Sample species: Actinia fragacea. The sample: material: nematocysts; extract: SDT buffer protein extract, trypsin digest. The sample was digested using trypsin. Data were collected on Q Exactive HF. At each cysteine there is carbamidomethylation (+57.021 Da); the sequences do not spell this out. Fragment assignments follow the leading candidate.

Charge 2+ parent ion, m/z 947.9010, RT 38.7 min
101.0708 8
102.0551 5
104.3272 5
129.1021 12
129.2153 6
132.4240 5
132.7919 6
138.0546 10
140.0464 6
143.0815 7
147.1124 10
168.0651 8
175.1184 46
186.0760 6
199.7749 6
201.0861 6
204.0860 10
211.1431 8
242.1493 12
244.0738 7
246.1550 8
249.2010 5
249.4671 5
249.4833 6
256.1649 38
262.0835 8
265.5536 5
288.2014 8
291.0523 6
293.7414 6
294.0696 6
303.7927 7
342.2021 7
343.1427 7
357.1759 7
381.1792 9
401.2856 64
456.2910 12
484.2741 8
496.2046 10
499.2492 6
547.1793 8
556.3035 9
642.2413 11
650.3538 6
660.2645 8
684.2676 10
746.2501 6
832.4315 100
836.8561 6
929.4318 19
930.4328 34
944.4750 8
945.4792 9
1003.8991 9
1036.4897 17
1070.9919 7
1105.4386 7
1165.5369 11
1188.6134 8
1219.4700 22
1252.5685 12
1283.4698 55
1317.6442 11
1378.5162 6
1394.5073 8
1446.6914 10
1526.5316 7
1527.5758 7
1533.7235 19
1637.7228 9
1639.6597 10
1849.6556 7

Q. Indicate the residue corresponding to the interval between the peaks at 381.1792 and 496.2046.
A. A difference of 115.0254 is observed; it matches aspartate (D), residue mass 115.0269.

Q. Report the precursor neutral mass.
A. With 1.00728 as the proton mass, (m/z − 1.00728) × 2 = 1893.787 Da.

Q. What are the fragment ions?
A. 101.0708 imm(Q), 102.0551 imm(E), 129.1021 y1-H2O, 143.0815 b2, 147.1124 y1, 256.1649 b3, 342.2021 ILD internal, 357.1759 LDQ internal, 381.1792 y3, 484.2741 b5, 496.2046 y4, 642.2413 y11++, 684.2676 y6, 1219.4700 y11-CH4SO, 1283.4698 y11, 1394.5073 y12-NH3, 1639.6597 y14

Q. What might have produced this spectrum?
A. AAILDQPDEEEGMDM[+15.9949]SK - 0.90